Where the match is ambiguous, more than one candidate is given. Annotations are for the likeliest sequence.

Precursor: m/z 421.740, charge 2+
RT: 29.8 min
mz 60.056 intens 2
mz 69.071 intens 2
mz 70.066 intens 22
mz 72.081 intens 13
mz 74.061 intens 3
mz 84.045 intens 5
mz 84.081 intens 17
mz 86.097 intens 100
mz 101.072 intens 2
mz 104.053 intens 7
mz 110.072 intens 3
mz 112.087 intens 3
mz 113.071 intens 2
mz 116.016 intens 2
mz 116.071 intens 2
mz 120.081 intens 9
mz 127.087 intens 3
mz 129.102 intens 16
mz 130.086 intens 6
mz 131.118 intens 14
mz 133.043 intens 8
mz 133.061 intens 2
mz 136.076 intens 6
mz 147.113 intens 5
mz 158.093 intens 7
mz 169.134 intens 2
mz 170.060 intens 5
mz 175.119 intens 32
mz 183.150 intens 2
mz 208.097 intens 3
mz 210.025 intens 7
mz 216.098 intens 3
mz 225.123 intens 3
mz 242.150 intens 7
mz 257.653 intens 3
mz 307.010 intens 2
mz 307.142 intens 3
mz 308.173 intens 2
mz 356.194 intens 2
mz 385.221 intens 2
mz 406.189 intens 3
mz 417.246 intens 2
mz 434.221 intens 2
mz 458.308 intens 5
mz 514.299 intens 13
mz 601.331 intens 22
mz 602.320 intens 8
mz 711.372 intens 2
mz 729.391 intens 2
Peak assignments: 175.119 -> y1 +R | 417.246 -> y3 +IE | 514.299 -> y4 +P | 257.653 -> y4++ | 601.331 -> y5 +S | 729.391 -> y6 +Q | 242.150 -> b2 +IQ | 158.093 -> y1-NH3 | 356.194 -> y6-H2O++ | 225.123 -> b2-NH3 | 216.098 -> internal QS | 70.066 -> immonium P | 84.045 -> immonium E-H2O | 86.097 -> immonium L/I | 101.072 -> immonium Q | 112.087 -> immonium R-NH3
Interpretation: IQSPIER (95%)
Mods: none
Molecular formula: C36H63N11O12
Theoretical neutral mass: 841.4658 Da
Explained intensity: 57%
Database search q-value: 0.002
Residues the ladder does not order: I5-E6

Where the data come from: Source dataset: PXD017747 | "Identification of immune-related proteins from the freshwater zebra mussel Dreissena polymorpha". Species: Dreissena polymorpha. Proteolytic enzyme: trypsin. Which instrument? Q Exactive HF.